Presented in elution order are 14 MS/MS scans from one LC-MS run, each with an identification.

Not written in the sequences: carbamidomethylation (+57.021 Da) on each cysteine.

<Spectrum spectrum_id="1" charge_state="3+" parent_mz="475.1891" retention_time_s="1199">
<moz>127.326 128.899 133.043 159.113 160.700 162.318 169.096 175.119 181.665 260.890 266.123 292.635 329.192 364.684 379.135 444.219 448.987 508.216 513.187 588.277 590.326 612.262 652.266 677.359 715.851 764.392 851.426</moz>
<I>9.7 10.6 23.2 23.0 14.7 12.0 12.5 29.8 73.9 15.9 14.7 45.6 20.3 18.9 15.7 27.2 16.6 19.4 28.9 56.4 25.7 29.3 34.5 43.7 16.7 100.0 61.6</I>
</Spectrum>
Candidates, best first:
1) SCAHGVCGSDAM[+15.9949]R, probability 90%
Modifications: oxidation on M12
Chemical formula: C52H86N20O21S3
Calculated mass: 1422.5439 Da
Species: Mycobacterium tuberculosis
Precursor neutral mass: 1422.545 Da
Stretches of unproven order: S1-G5, G8-S9, D10-M12
Annotated peaks:
y1: 175.119
y4: 508.216
y6: 652.266
b5: 513.187
b6: 612.262
y3-CH4SO: 329.192
y4-CH4SO: 444.219
y6-CH4SO: 588.277
Imm-C(cam): 133.043

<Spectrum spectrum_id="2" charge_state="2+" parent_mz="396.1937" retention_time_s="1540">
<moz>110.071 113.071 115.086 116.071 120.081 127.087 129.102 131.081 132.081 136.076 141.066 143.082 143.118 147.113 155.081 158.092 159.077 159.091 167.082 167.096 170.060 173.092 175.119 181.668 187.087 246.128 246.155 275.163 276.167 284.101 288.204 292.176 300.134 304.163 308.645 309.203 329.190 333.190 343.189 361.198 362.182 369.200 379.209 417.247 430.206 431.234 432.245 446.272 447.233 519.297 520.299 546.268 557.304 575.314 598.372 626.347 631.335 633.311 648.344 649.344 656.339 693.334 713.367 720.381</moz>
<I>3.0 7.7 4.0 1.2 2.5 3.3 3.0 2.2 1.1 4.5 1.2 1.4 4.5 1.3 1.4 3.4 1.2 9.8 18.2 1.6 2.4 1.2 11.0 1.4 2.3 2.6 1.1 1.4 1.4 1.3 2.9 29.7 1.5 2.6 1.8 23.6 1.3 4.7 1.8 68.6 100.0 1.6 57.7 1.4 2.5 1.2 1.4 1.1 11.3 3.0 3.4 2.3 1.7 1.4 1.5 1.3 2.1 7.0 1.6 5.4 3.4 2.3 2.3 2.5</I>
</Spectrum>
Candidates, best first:
1) GTWNGTR, probability 90%
Modifications: none
Chemical formula: C33H50N12O11
Calculated mass: 790.3722 Da
Species: Mycobacterium tuberculosis
Precursor neutral mass: 790.373 Da
Stretches of unproven order: G1-T2
Annotated peaks:
y1: 175.119
y2: 276.167
y3: 333.190
y4: 447.233
y5: 633.311
b2: 159.077
y1-NH3: 158.092
y4-NH3: 430.206
y5-NH3^2: 308.645
b2-H2O: 141.066
a2: 131.081
Imm-W: 159.091

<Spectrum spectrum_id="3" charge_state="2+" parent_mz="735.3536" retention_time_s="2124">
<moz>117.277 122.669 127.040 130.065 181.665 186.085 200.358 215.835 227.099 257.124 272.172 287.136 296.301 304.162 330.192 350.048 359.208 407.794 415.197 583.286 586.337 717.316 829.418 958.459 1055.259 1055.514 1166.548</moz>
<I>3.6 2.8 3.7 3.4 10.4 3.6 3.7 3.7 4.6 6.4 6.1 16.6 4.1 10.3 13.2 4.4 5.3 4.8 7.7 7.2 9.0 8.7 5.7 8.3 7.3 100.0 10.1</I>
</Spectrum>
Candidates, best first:
1) TGQQPEQDLNSPR, probability 99%
Modifications: none
Chemical formula: C59H96N20O24
Calculated mass: 1468.6906 Da
Species: Mycobacterium tuberculosis
Precursor neutral mass: 1468.693 Da
Stretches of unproven order: T1-Q3, Q7-D8, L9-N10, P12-R13
Annotated peaks:
y2: 272.172
y3: 359.208
y5: 586.337
y7: 829.418
y8: 958.459
y9: 1055.514
b3: 287.136
b4: 415.197
y10-NH3: 1166.548
y10-H2O^2: 583.286
internal QQ: 257.124

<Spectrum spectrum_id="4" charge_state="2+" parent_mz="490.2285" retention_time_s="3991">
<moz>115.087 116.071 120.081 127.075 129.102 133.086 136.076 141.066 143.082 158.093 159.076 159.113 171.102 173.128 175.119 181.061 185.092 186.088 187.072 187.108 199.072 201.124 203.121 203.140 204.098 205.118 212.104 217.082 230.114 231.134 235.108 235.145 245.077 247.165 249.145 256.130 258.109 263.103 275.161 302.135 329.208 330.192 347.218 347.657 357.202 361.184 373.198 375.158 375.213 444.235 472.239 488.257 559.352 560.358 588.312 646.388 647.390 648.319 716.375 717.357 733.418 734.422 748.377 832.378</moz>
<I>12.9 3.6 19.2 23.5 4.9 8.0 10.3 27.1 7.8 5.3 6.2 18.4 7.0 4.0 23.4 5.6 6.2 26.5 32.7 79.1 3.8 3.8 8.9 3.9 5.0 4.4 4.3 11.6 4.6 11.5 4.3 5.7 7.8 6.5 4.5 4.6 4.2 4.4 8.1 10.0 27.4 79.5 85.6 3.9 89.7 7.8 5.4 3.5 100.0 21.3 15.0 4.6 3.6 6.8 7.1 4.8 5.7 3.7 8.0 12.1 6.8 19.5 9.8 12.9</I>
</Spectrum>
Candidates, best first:
1) FDENIADR, probability 90%
Modifications: none
Chemical formula: C41H62N12O16
Calculated mass: 978.4407 Da
Species: Mycobacterium tuberculosis
Precursor neutral mass: 978.442 Da
Stretches of unproven order: N4-I5, A6-D7
Annotated peaks:
y1: 175.119
y3: 361.184
y5: 588.312
y6: 717.357
y7: 832.378
b2: 263.103
y1-NH3: 158.093
a2: 235.108
Imm-F: 120.081

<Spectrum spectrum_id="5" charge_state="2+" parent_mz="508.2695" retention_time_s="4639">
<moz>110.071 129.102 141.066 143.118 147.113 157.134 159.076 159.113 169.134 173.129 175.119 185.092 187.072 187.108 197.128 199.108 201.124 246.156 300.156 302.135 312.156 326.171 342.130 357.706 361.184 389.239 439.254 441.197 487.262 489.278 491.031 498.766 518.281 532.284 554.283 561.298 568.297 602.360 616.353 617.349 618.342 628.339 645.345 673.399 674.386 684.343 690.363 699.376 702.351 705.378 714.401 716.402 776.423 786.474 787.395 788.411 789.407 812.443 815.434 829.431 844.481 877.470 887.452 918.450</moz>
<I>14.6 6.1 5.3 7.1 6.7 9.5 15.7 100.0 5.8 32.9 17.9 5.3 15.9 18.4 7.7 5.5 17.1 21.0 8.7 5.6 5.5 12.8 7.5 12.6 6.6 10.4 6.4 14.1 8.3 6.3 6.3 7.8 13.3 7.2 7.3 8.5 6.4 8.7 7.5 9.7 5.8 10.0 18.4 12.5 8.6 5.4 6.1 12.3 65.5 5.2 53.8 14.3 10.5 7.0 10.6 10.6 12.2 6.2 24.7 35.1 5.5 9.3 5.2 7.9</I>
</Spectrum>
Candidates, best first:
1) SVDPVELEK, probability 99%
Modifications: none
Chemical formula: C44H74N10O17
Calculated mass: 1014.5233 Da
Species: Mycobacterium tuberculosis
Precursor neutral mass: 1014.524 Da
Stretches of unproven order: S1-V2, L7-E8
Annotated peaks:
y1: 147.113
y3: 389.239
y4: 518.281
y5: 617.349
y6: 714.401
y6^2: 357.706
y7: 829.431
b2: 187.108
b3: 302.135
y1-H2O: 129.102
a2: 159.113
internal VDP: 312.156
internal PVE: 326.171
internal PVEL: 439.254
internal DPVE: 441.197
internal PVELE: 568.297

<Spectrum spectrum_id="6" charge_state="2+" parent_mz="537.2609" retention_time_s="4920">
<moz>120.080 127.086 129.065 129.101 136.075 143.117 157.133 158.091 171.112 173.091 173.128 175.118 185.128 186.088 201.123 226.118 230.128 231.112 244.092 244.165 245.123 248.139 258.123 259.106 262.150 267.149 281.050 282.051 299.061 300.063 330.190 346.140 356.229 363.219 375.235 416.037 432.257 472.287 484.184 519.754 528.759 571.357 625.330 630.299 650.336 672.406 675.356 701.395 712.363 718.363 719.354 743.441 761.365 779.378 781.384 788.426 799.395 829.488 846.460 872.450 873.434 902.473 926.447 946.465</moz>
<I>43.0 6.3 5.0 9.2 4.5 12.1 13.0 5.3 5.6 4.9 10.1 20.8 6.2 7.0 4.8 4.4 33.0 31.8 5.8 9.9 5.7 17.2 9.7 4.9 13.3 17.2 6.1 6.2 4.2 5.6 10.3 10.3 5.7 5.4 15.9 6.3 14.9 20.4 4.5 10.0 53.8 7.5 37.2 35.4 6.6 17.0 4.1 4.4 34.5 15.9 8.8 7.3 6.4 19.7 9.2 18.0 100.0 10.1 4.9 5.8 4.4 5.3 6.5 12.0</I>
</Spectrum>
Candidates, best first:
1) FFETTDSVK, probability 90%
Modifications: none
Chemical formula: C49H72N10O17
Calculated mass: 1072.5077 Da
Species: Mycobacterium tuberculosis
Precursor neutral mass: 1072.507 Da
Stretches of unproven order: T4-K9
Annotated peaks:
y6: 650.336
y7: 779.378
y8: 926.447
y1-H2O: 129.101
y7-H2O: 761.365
a2: 267.149
Imm-F: 120.080
Further peaks fit a co-eluting peptide: QFSSSYLSR, 2+, precursor 537.76. Ions: y1 175.118, y2 262.150, y3 375.235, y5 625.330, y6 712.363, y7 799.395, y8 946.465

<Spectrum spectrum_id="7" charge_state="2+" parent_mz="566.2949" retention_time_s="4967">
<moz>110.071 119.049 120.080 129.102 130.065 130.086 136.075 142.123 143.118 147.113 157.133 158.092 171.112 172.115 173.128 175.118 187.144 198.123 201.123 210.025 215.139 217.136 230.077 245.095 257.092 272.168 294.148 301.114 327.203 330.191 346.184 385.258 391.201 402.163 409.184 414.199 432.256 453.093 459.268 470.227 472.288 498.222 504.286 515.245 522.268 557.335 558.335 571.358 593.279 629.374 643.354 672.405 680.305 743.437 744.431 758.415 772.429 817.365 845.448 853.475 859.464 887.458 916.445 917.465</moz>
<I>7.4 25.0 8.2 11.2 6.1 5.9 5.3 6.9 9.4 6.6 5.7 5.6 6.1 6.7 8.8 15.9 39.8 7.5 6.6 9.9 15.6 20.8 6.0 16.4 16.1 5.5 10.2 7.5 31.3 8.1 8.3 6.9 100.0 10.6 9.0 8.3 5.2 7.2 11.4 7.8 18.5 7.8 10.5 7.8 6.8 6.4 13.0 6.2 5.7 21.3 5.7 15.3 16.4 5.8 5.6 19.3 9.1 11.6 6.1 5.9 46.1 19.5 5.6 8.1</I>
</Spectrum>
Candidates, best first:
1) MLDNTTAPLR, probability 90%
Modifications: none
Chemical formula: C47H82N14O16S
Calculated mass: 1130.5754 Da
Species: Mycobacterium tuberculosis
Precursor neutral mass: 1130.575 Da
Stretches of unproven order: M1-L2, N4-T5, T6-A7, P8-L9
Annotated peaks:
y1: 175.118
y3: 385.258
y5: 557.335
y7: 772.429
y8: 887.458
y1-NH3: 158.092
a2: 217.136

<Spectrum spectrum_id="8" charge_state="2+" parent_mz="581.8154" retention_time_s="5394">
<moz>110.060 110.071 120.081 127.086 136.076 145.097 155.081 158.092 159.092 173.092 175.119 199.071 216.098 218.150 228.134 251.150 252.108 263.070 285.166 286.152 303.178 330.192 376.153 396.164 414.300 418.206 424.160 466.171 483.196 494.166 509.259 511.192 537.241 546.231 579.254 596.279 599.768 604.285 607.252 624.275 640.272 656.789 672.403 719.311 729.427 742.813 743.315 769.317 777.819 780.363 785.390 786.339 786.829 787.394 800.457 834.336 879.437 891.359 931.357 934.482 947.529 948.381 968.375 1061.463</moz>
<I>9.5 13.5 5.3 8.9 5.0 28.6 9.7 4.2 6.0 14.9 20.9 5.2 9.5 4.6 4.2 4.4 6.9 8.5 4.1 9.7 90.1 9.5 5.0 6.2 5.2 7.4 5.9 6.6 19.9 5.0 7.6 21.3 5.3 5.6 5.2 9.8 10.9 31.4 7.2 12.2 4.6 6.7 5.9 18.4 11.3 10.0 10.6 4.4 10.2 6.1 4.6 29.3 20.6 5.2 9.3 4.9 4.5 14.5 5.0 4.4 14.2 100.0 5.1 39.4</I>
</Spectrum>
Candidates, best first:
1) SQFAGPISTVR, probability 90%
Modifications: none
Chemical formula: C51H83N15O16
Calculated mass: 1161.6142 Da
Species: Mycobacterium tuberculosis
Precursor neutral mass: 1161.616 Da
Stretches of unproven order: S1-Q2, P6-V10
Annotated peaks:
y1: 175.119
y6: 672.403
y7: 729.427
y8: 800.457
y9: 947.529
b2: 216.098
y1-NH3: 158.092
b2-NH3: 199.071
Imm-F: 120.081
Further peaks fit a co-eluting peptide: ATSGDNHLGGDDWDQR, 3+, precursor 581.92. Ions: b2 173.092, y2 303.178, y3 418.206, y4 604.285, y5 719.311, y6 834.336, y7 891.359, y8 948.381, y9 1061.463

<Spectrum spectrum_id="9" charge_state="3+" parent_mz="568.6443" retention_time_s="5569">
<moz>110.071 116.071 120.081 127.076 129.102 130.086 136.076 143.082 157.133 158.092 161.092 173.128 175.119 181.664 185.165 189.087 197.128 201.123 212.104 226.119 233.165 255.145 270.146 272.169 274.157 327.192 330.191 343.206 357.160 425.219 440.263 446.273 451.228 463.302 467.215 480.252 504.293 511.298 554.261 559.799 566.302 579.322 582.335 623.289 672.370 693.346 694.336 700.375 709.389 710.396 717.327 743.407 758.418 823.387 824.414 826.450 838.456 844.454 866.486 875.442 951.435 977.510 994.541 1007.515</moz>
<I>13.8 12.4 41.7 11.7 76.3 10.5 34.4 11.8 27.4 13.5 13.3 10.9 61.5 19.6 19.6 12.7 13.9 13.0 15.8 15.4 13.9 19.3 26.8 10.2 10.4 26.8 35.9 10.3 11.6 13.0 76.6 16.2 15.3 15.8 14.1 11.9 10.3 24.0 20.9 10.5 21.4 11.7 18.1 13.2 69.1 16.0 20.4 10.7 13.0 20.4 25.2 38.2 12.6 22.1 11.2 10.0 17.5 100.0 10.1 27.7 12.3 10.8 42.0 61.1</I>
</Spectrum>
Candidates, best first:
1) STVITAHGVQQAAPAPR, probability 99%
Modifications: none
Chemical formula: C73H122N24O23
Calculated mass: 1702.9115 Da
Species: Mycobacterium tuberculosis
Precursor neutral mass: 1702.911 Da
Stretches of unproven order: S1-T2, V3-A6, G8-V9
Annotated peaks:
y1: 175.119
y2: 272.169
y3: 343.206
y4: 440.263
y5: 511.298
y6: 582.335
y8: 838.456
y11^2: 566.302
y15^2: 758.418
b2: 189.087
b7: 710.396
b9: 866.486
b10: 994.541
y1-NH3: 158.092
y2-NH3: 255.145
y14-NH3^2: 700.375
b3-H2O: 270.146
b10-NH3: 977.510
b14-H2O^2: 672.370
a2: 161.092
Imm-H: 110.071
Further peaks fit a co-eluting peptide: KYTAPEISAR, 2+, precursor 568.31. Ions: y4 446.273, y7 743.407, y8 844.454, y9 1007.515

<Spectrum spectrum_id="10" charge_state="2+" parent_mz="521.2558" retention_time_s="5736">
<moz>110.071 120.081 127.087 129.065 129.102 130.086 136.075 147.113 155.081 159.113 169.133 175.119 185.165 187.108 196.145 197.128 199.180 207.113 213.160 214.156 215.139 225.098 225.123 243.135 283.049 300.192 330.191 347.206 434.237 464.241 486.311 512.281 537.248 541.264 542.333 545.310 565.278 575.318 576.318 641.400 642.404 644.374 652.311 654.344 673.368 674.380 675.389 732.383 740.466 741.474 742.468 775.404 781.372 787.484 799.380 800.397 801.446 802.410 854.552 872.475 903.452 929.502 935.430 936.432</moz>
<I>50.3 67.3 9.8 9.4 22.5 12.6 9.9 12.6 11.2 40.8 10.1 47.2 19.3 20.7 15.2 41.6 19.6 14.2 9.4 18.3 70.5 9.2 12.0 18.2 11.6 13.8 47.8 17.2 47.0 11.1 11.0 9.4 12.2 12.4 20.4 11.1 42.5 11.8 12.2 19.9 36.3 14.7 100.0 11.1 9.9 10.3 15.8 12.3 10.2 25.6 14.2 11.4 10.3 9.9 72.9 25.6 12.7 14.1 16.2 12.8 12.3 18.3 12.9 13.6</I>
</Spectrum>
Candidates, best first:
1) ELFSMSATR, probability 99%
Modifications: none
Chemical formula: C44H72N12O15S
Calculated mass: 1040.4961 Da
Species: Mycobacterium tuberculosis
Precursor neutral mass: 1040.497 Da
Stretches of unproven order: E1-L2, A7-T8
Annotated peaks:
y1: 175.119
y3: 347.206
y4: 434.237
y5: 565.278
y6: 652.311
y7: 799.380
b2: 243.135
y7-H2O: 781.372
b2-H2O: 225.123
a2: 215.139
Imm-F: 120.081
Further peaks fit a co-eluting peptide: SVIVVGPQLK, 2+, precursor 520.33. Ions: y1 147.113, b2 187.108, b3 300.192, y5 542.333, y6 641.400, y7 740.466

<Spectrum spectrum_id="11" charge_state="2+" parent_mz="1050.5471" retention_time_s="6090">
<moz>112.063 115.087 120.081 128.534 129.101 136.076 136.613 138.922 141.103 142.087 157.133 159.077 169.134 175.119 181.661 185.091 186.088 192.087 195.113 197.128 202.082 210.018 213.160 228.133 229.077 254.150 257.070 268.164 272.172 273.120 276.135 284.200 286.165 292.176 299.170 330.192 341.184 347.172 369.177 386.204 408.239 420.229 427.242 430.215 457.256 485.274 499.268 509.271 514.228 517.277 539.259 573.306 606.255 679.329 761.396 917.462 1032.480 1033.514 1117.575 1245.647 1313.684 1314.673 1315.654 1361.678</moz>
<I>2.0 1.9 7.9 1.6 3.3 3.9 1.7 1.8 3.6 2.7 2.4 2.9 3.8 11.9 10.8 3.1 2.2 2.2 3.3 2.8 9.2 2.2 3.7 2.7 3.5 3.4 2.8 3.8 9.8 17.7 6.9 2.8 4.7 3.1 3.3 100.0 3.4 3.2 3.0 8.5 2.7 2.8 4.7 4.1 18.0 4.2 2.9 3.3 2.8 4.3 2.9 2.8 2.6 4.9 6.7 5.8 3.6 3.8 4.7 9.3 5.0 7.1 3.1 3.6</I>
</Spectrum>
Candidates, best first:
1) SNAIVIAADGATVGVGMGQVNR, probability 90%
Modifications: none
Chemical formula: C87H150N28O30S
Calculated mass: 2099.0793 Da
Species: Mycobacterium tuberculosis
Precursor neutral mass: 2099.080 Da
Stretches of unproven order: S1-N2, I6-D9, G10-A11, T12-V13, G14-M17, G18-N21
Annotated peaks:
y1: 175.119
y5: 573.306
y9: 917.462
y11: 1117.575
y13: 1245.647
b2: 202.082
b3: 273.120
b4: 386.204
b5: 485.274
y4-NH3: 499.268
b4-NH3: 369.177
internal AIV: 284.200
internal NAI: 299.170

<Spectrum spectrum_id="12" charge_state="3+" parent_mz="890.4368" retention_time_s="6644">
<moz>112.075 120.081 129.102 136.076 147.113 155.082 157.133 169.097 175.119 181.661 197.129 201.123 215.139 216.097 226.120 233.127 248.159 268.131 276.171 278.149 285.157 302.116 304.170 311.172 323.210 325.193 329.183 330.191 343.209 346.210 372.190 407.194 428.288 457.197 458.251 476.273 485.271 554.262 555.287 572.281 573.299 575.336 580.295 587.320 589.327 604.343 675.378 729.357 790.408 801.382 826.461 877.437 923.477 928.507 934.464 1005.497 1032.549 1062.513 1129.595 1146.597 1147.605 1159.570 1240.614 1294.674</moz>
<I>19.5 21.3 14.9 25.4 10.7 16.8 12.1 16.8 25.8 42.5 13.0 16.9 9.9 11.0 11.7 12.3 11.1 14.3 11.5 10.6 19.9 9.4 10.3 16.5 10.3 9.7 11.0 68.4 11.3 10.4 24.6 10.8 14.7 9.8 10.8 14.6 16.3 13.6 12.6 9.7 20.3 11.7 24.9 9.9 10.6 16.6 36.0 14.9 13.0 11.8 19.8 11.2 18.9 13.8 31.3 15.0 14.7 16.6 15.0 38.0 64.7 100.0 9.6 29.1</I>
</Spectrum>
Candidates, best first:
1) LATMGVIASYCLTEPGAGSDAGALSTR, probability 90%
Modifications: only the fixed ones
Chemical formula: C112H185N31O40S2
Calculated mass: 2668.2837 Da
Species: Mycobacterium tuberculosis
Precursor neutral mass: 2668.289 Da
Stretches of unproven order: L1-V6, I7-E14, G22-S25
Annotated peaks:
y1: 175.119
y2: 276.171
y6: 604.343
y7: 675.378
y8: 790.408
y9: 877.437
y10: 934.464
y11: 1005.497
y12: 1062.513
y13: 1159.570
y13^2: 580.295
b6: 573.299
y6-NH3: 587.320
y7-H2O^2: 329.183
b6-H2O: 555.287
b9-H2O: 826.461
a2: 157.133
internal AGS: 216.097
internal PGA: 226.120
Imm-Y: 136.076

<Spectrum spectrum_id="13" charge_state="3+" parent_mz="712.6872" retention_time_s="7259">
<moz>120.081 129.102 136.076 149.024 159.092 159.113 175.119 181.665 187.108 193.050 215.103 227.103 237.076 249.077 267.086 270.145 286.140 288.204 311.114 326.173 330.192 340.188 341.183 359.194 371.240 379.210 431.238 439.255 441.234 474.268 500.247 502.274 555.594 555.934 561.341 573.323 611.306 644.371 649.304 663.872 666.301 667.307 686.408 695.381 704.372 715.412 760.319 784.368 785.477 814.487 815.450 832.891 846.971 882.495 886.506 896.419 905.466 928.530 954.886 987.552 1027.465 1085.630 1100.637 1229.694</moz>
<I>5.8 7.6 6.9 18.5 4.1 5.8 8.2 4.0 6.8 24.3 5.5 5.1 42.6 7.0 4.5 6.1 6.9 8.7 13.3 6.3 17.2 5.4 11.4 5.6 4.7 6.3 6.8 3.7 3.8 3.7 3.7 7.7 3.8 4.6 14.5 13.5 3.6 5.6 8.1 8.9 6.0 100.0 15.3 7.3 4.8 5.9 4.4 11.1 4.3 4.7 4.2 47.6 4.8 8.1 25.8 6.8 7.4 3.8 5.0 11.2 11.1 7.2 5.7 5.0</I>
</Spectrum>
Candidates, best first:
1) SVTAIPPDASYEPKWDGFR, probability 90%
Modifications: none
Chemical formula: C98H142N24O30
Calculated mass: 2135.0324 Da
Species: Mycobacterium tuberculosis
Precursor neutral mass: 2135.040 Da
Stretches of unproven order: S1-V2, T3-A4, P7-E12, P13-D16, G17-F18
Annotated peaks:
y1: 175.119
y3: 379.210
y7: 905.466
y13^2: 784.368
y14^2: 832.891
b2: 187.108
b4: 359.194
b3-H2O: 270.145
b4-H2O: 341.183
a2: 159.113
Imm-F: 120.081
Imm-Y: 136.076
Imm-W: 159.092
Further peaks fit a co-eluting peptide: VPELTPLDPVFAK, 2+, precursor 713.40. Ions: b3 326.173, b4 439.255, y5 561.341, y8 886.506, y9 987.552, y10 1100.637

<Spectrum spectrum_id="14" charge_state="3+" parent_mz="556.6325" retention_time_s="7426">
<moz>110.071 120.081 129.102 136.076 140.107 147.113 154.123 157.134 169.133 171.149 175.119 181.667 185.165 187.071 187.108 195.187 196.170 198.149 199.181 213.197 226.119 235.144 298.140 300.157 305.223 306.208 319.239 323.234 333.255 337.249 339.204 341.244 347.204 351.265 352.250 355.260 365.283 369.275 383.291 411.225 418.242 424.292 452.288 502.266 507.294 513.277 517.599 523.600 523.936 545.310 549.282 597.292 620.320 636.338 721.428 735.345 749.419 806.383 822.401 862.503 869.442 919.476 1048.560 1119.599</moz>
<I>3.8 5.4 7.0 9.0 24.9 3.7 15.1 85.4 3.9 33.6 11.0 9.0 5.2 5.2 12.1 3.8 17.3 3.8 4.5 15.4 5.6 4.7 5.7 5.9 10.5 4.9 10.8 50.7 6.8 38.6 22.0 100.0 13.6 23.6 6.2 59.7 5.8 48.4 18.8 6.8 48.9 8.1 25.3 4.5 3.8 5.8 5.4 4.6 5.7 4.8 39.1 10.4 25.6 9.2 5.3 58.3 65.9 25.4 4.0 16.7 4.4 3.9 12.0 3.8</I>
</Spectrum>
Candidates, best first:
1) LPQIPAELADAMATAR, probability 99%
Modifications: none
Chemical formula: C72H122N20O23S
Calculated mass: 1666.8712 Da
Species: Mycobacterium tuberculosis
Precursor neutral mass: 1666.876 Da
Stretches of unproven order: L1-Q3, P5-E7, T14-A15
Annotated peaks:
y1: 175.119
y3: 347.204
y4: 418.242
y5: 549.282
y6: 620.320
y7: 735.345
y8: 806.383
y9: 919.476
b3: 339.204
b4: 452.288
b7: 749.419
b8: 862.503
b10: 1048.560
b11: 1119.599
a4: 424.292
a7: 721.428
internal PAE: 298.140
internal LAD: 300.157
internal IPAE: 411.225
internal PQIPA: 507.294
internal PAELAD: 597.292
internal PQIPAE: 636.338

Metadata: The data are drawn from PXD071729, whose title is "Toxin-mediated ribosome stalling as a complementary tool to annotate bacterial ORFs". This sample is of Mycobacterium tuberculosis H37Rv origin. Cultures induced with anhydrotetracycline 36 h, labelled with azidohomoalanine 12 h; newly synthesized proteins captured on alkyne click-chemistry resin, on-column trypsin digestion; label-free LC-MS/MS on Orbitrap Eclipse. Protein digestion was performed with trypsin. Instrument | Orbitrap Eclipse.